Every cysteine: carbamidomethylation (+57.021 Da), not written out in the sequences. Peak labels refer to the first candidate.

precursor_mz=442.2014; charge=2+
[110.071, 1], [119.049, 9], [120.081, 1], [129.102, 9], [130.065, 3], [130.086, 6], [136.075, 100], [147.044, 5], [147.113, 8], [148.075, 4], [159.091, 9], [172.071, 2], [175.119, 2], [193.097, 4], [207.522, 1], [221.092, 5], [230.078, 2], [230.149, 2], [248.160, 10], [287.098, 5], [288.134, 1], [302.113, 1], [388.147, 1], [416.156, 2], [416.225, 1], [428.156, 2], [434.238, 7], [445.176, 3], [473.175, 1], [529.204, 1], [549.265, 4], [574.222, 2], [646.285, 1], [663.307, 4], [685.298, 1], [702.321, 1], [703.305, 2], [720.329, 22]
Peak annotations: y1-H2O (129.10) | y1-NH3 (130.09) | Y immonium (136.08) | y1 (147.11) | W immonium (159.09) | internal-GN (172.07) | a2 (193.10) | b2 (221.09) | internal-ND (230.08) | y2-H2O (230.15) | y2 (248.16) | internal-GND (287.10) | internal-WT (288.13) | internal-DW (302.11) | internal-NDW (416.16) | y3-H2O (416.23) | y3 (434.24) | internal-GNDW (473.18) | y4 (549.27) | y5-NH3 (646.29) | y5 (663.31) | y6-H2O (702.32) | y6-NH3 (703.31) | y6 (720.33)
Leading candidate: YGNDWTK, 0.99
Elemental formula: C40H54N10O13
Matched intensity: 85%
Bond coverage: 6 of 6
Measured neutral mass: 882.388 Da
Order not fixed by the main ion series: none

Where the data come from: Protease used: trypsin. The spectra come from Q Exactive, and fragmentation was by HCD.